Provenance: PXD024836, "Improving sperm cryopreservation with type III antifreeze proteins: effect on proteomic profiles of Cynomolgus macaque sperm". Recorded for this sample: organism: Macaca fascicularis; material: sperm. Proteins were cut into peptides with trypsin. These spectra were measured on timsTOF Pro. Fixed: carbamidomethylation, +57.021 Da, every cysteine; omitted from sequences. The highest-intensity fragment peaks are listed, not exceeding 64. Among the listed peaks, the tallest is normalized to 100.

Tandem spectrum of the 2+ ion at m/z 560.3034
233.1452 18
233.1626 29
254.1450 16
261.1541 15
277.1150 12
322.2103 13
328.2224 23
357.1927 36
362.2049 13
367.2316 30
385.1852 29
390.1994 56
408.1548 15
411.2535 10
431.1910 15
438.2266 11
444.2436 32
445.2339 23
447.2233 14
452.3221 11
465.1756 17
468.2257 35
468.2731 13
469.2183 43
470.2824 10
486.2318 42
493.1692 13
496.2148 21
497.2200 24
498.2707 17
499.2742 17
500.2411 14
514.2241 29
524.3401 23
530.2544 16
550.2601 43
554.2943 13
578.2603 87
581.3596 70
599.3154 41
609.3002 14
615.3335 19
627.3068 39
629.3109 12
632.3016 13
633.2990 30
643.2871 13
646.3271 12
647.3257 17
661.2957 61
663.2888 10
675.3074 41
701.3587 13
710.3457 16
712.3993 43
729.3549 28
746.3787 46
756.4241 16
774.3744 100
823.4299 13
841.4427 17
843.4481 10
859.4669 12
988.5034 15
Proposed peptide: IFEMGPVLTL
ID confidence: tentative
Not ruled out: IFEMGPVITL - tentative
Mass alone cannot separate the I and L versions.
Peak labels (first sequence): 233.15 [y2], 233.16 [a2], 254.15 [int(GPV)], 261.15 [b2], 328.22 [y3-H2O], 362.20 [a3], 367.23 [int(GPVL)], 385.19 [int(MGPV)], 390.20 [b3], 408.15 [int(FEM)], 411.25 [int(PVLT)], 465.18 [int(FEMG)], 524.34 [y5-H2O], 550.26 [a5], 578.26 [b5], 581.36 [y6-H2O], 675.31 [b6], 712.40 [y7-H2O], 746.38 [a7], 774.37 [b7], 841.44 [y8-H2O], 859.47 [y8], 988.50 [b9]